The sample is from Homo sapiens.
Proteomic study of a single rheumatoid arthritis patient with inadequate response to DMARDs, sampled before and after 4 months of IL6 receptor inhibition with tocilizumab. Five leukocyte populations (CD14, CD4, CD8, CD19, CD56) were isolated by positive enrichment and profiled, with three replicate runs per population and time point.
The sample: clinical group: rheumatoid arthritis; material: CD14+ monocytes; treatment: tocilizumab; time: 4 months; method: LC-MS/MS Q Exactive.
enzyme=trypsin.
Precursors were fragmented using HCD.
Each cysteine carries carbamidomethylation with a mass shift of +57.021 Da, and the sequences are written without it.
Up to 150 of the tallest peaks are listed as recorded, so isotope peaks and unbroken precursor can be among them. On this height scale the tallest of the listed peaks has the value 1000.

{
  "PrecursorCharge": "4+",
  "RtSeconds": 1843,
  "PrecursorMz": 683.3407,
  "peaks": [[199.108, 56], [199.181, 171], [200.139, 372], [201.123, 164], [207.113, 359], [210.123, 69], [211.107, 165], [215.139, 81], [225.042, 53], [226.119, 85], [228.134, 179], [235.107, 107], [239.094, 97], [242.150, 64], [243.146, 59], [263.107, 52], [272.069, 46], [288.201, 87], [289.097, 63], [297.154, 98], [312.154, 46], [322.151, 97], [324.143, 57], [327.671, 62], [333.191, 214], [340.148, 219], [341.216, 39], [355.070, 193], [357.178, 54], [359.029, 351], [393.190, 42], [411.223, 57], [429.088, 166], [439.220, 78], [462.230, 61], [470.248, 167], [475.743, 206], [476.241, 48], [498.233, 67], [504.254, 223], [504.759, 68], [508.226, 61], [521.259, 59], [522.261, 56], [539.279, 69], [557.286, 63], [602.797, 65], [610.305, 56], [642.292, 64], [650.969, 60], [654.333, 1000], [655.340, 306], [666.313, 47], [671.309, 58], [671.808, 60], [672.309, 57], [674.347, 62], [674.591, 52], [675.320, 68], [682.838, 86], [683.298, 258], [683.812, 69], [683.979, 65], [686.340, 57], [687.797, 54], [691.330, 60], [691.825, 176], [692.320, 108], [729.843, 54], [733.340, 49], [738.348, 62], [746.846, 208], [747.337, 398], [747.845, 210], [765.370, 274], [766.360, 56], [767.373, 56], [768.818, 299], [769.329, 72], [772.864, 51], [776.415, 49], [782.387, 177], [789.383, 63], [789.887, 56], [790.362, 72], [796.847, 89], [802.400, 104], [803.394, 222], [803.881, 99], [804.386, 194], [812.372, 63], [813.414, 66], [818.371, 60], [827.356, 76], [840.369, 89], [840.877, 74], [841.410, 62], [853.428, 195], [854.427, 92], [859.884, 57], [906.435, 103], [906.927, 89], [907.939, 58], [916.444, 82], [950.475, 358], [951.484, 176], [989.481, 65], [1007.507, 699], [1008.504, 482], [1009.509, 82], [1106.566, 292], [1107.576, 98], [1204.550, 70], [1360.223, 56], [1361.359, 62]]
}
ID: QVEVTVHKGDECQLVGPAQPSHWK picked at isotope +1 (probable)
Theoretical neutral mass: 2728.3391 Da
Intensity explained: 60%
Bonds covered: 12 of 23
Organism: Homo sapiens
Precursor neutral mass: 2729.334 Da (M+1 peak)
Explained peaks: 200.139 a2, 201.123 internal VT, 210.123 b2-18, 211.107 b2-17, 226.119 internal QP, 228.134 b2, 242.150 internal QL, 289.097 internal CQ, 297.154 internal PAQ, 322.151 internal PSH, 324.143 internal HW, 327.671 y5^2, 333.191 y2, 340.148 b3-17, 341.216 internal QLV, 357.178 b3, 439.220 b4-17, 470.248 y3, 475.743 y8^2, 476.241 y8^2 isotope, 504.254 y9^2, 504.759 y9^2 isotope, 508.226 internal PSHW, 539.279 b5-18, 557.286 b5, 602.797 b11-18^2, 654.333 y5, 655.340 y5 isotope, 691.825 b12^2, 692.320 b12^2 isotope, 746.846 b13-18^2, 747.337 b13-17^2, 765.370 y6-17, 782.387 y6, 803.394 b14-18^2, 803.881 b14-17^2, 804.386 b14-17^2 isotope, 853.428 y7, 854.427 y7 isotope, 950.475 y8, 951.484 y8 isotope, 989.481 y9-18, 1007.507 y9, 1008.504 y9 isotope, 1009.509 y9 2nd isotope, 1106.566 y10, 1107.576 y10 isotope